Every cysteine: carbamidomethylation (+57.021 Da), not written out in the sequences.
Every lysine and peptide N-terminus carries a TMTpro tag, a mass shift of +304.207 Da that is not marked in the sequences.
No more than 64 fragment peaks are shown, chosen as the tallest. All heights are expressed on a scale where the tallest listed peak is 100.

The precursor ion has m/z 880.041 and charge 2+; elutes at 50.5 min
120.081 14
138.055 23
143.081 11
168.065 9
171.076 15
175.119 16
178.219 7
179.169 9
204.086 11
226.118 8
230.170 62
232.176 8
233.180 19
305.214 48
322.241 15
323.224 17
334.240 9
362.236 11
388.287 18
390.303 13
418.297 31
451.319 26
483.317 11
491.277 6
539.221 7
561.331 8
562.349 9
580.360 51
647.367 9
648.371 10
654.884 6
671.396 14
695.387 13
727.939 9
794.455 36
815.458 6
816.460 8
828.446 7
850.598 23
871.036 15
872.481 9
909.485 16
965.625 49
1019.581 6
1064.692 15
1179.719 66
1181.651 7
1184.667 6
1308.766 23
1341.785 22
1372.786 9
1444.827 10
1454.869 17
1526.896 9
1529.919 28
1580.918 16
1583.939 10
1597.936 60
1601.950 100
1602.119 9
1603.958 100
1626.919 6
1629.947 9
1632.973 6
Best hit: IKDVDEK
ID confidence: 99%
Molecular formula: C60[13C]21H138N12[15N]6O23
Calculated mass: 1758.0709 Da
Bonds covered: 6 of 6
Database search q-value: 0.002
Identified fragments: 305.214 = whole tag, 390.303 = a1, 418.297 = b1, 451.319 = y1, 562.349 = y2-18, 580.360 = y2, 654.884 = b6^2+, 671.396 = y6^2+, 695.387 = y3, 794.455 = y4, 850.598 = b2, 871.036 = prec-18^2+, 909.485 = y5, 965.625 = b3, 1064.692 = b4, 1179.719 = b5, 1308.766 = b6, 1341.785 = y6

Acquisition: Origin (species): Homo sapiens. Protein cleavage by trypsin. Mass spectrometer Orbitrap Exploris 480, fragmentation HCD.